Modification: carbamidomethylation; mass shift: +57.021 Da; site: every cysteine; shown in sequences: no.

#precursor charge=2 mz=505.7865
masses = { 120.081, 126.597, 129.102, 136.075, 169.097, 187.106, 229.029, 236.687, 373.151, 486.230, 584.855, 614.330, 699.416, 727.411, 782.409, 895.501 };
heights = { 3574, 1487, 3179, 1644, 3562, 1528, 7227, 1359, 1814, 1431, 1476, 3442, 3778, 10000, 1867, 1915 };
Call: KIWADIPAP
Posterior probability: 99%
Runners-up: none close
Mods: none
Mass error: -1.2 ppm
Matched intensity: 53%
Protein match: Alpha-aminoadipic semialdehyde dehydrogenase (ALDH7A1, P49419)
Location: 100-108
Observed mass: 1009.558 Da
Peak assignments: y2 (187.106), b5 (614.330), b6 (727.411), b8 (895.501), y2-H2O (169.097), a6 (699.416), internal-WAD (373.151)

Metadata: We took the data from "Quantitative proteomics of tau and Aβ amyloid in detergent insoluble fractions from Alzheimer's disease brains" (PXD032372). Organism: Homo sapiens. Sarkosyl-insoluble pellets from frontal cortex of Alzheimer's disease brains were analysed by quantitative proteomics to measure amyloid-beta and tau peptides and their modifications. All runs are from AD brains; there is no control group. Sample conditions: material: frontal cortex; clinical group: Alzheimer's disease. Digestion was done with Lys-N. Fragmentation: HCD; instrument: Orbitrap Eclipse.